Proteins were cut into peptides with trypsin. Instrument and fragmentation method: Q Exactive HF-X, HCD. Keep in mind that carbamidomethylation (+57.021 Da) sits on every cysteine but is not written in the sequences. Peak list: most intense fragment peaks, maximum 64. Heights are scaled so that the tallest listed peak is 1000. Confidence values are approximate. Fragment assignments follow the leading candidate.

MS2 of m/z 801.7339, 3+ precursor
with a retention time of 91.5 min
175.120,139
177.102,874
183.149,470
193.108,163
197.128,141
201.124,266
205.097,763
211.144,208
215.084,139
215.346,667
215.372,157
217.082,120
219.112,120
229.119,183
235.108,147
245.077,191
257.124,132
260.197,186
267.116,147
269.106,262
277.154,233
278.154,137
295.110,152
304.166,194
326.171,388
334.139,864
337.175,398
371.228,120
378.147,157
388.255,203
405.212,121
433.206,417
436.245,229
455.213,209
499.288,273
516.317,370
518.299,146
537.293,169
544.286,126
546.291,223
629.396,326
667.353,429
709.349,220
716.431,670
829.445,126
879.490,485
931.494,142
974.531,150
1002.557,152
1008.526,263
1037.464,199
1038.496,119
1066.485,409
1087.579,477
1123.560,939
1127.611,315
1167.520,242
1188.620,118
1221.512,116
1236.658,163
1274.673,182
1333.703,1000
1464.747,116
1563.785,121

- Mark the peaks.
  260.197 (y2 +LK), 388.255 (y3 +Q), 516.317 (y4 +Q), 629.396 (y5 +I), 716.431 (y6 +S), 879.490 (y7 +Y), 1008.526 (y8 +E), 1123.560 (y9 +D), 1236.658 (y10 +I), 1333.703 (y11 +P), 667.353 (y11^2+), 1563.785 (y13 +TE), 205.097 (b2 +GF), 334.139 (b3 +E), 433.206 (b4 +V), 546.291 (b5 +L), 709.349 (b6 +Y), 1167.520 (b10), 371.228 (y3-NH3), 499.288 (y4-NH3), 177.102 (a2), 405.212 (a4), 518.299 (a5), 183.149 (int(PI-CO)), 201.124 (int(SI)), 211.144 (int(PI)), 217.082 (int(DE-CO)), 229.119 (int(EV)), 245.077 (int(DE)), 257.124 (int(QQ)), 267.116 (int(YM-CO)), 277.154 (int(LY)), 295.110 (int(YM)), 326.171 (int(PID)), 455.213 (int(EPID))

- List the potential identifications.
    GFEVLYMTEPIDEYSIQQLK (99%)

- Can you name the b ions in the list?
  b2, b3, b4, b5, b6 and b10.

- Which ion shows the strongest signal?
  m/z 1333.703 is assigned as y11, that is, the last 11 residues (PIDEYSIQQLK), charge 1+.

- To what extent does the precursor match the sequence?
  The calculated m/z is 801.7311, so the error is +3.5 ppm.